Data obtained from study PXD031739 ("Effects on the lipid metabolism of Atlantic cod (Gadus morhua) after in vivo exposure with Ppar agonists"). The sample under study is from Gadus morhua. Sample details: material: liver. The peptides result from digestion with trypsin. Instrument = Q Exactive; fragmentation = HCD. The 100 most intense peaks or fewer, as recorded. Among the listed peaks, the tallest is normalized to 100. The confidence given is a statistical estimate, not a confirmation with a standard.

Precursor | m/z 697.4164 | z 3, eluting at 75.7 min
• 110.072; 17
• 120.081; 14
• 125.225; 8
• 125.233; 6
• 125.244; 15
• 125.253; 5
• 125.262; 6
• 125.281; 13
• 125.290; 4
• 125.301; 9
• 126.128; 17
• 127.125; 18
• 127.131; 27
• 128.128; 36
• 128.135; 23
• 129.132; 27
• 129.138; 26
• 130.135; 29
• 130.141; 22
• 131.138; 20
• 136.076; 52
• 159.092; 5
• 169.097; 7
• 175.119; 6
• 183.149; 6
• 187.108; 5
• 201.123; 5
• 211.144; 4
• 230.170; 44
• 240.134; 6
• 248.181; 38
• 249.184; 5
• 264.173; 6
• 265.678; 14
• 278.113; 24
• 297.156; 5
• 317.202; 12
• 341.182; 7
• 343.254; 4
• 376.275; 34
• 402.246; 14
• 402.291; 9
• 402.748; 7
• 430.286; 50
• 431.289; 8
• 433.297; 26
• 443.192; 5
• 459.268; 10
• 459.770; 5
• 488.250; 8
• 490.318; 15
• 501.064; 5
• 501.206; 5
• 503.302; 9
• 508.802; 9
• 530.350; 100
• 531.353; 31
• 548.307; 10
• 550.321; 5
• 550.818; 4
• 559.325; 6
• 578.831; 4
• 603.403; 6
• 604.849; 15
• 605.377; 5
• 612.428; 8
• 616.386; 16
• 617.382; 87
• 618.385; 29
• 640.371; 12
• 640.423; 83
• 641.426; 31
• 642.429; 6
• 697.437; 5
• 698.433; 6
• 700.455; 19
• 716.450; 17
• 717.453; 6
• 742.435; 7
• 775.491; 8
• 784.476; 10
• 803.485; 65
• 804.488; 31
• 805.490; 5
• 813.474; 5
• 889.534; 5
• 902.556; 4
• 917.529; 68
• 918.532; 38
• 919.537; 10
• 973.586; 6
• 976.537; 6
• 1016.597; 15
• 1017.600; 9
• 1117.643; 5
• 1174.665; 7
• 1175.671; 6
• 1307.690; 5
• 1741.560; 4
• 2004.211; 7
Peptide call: [TMT6plex]-SIPLYNVTGLSVSPGK[TMT6plex] - very high, 99%
Chemical formula: C90[13C]8H162N20[15N]2O27; Precursor mass error: +4.1 ppm; Matched intensity: 76%; Cleavages seen: 14 of 15; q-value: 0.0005; Observed mass: 2089.227 Da
Marked peaks: 126.13 (reporter ion) | 127.13 (reporter ion) | 127.13 (reporter ion) | 128.13 (reporter ion) | 128.14 (reporter ion) | 129.13 (reporter ion) | 129.14 (reporter ion) | 130.14 (reporter ion) | 130.14 (reporter ion) | 131.14 (reporter ion) | 136.08 (imm(Y)) | 169.10 (internal SV-H2O) | 183.15 (internal IP-CO) | 187.11 (internal SV) | 201.12 (internal VT) | 211.14 (internal IP) | 230.17 (tag ion) | 265.68 (y3++) | 278.11 (internal YN) | 317.20 (b1) | 341.18 (internal VSPG) | 376.28 (y1) | 402.25 (y6++) | 402.29 (a2) | 402.75 (y6++ 13C) | 430.29 (b2) | 431.29 (b2 13C) | 433.30 (y2) | 488.25 (internal PLYN) | 530.35 (y3) | 531.35 (y3 13C) | 612.43 (a4) | 617.38 (y4) | 618.39 (y4 13C) | 640.42 (b4) | 641.43 (b4 13C) | 642.43 (b4 13C2) | 716.45 (y5) | 717.45 (y5 13C) | 775.49 (a5) | 803.49 (b5) | 804.49 (b5 13C) | 805.49 (b5 13C2) | 889.53 (a6) | 917.53 (b6) | 918.53 (b6 13C) | 919.54 (b6 13C2) | 973.59 (y8) | 1016.60 (b7) | 1017.60 (b7 13C) | 1117.64 (b8) | 1174.67 (b9) | 1175.67 (b9 13C)